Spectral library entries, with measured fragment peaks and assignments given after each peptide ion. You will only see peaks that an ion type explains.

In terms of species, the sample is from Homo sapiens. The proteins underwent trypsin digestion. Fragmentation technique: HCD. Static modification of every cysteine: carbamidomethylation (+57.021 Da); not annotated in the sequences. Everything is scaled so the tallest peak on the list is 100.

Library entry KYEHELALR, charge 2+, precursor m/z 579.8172
110.071 68 H immonium
136.076 30 Y immonium
158.093 7 y1-NH3
175.119 46 y1
249.099 9 int. EH-H2O
267.108 20 int. EH
274.156 10 b2-H2O
292.165 10 b2
359.241 16 y3
369.716 38 y6²⁺
378.141 7 int. EHE-H2O
396.154 11 int. EHE
403.198 8 b3-H2O
421.207 8 b3
425.232 11 y7-H2O²⁺
472.323 38 y4
515.767 22 y8²⁺
558.272 9 b4
571.307 16 p-NH3²⁺
601.366 67 y5
738.425 100 y6
849.458 16 y7-H2O
867.469 96 y7
1030.530 91 y8
ID confidence: 0.99

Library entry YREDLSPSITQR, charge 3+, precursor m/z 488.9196
112.087 9 R-NH3 immonium
136.075 100 Y immonium
175.118 41 y1
351.203 12 y6²⁺
404.226 25 y3
517.309 16 y4
564.245 55 b4
604.336 49 y5
677.330 30 b5
701.392 42 y6
736.364 9 a6
746.348 19 b6-H2O
764.362 22 b6
ID confidence: 0.99

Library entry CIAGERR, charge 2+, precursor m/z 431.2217
112.087 12 R-NH3 immonium
133.043 17 a1
158.093 7 y1-NH3
175.119 59 y1
246.127 100 a2
274.123 16 b2
294.667 8 y5²⁺
331.220 7 y2
345.163 7 b3
414.207 9 int. AGER
500.262 17 y4-NH3
517.284 10 y4
571.294 51 y5-NH3
588.319 20 y5
ID confidence: 0.90

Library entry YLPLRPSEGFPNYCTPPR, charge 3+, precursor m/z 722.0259
120.081 31 F immonium
136.076 81 Y immonium
175.119 10 y1
212.102 13 int. PN
249.159 50 a2
277.156 7 b2
352.199 5 y3-NH3
367.246 7 int. PLR
369.225 18 y3
375.166 5 int. PNY
470.271 13 y4
502.736 12 y8²⁺
630.300 20 y5
793.363 17 y6
839.409 4 y14²⁺
907.410 12 y7
935.954 9 y16-NH3²⁺
944.463 100 y16²⁺
1004.461 28 y8
1013.540 8 b9
1160.620 9 b10
1208.554 5 y10
1521.683 7 y13
ID confidence: 0.99

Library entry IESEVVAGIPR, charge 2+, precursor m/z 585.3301
175.119 6 y1
189.087 4 int. ES-CO
199.071 5 int. ES-H2O
215.139 60 a2
217.081 17 int. ES
243.134 40 b2
255.145 20 y2-NH3
272.172 23 y2
312.153 5 b3-H2O
316.150 10 int. SEV
328.116 6 int. ESE-H2O
330.166 7 b3
346.125 7 int. ESE
441.203 5 b4-H2O
442.277 27 y4
445.196 6 int. ESEV
459.210 5 b4
513.315 49 y5
612.383 69 y6
711.453 36 y7
840.492 16 y8
927.524 100 y9
1038.557 8 y10-H2O
1056.566 24 y10
ID confidence: 0.99

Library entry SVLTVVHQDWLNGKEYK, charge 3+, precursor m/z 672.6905
110.071 16 H immonium
129.103 12 y1-H2O
130.087 5 y1-NH3
136.076 6 Y immonium
147.113 8 y1
159.113 100 a2
173.128 6 int. TV-CO
187.108 32 b2
187.145 4 int. LT-CO
201.124 5 int. TV
215.139 7 int. LT
237.135 6 int. VH
310.177 11 y2
336.200 4 int. VVH
624.328 6 y5
700.845 6 y11-NH3²⁺
709.348 21 y11²⁺
738.383 10 y6
758.877 10 y12²⁺
808.420 8 y13²⁺
858.945 13 y14²⁺
915.486 13 y15²⁺
979.502 8 b9
1037.546 7 y8
1152.568 8 y9
1263.592 5 y10-NH3
1280.616 7 y10
1417.672 7 y11
ID confidence: 0.99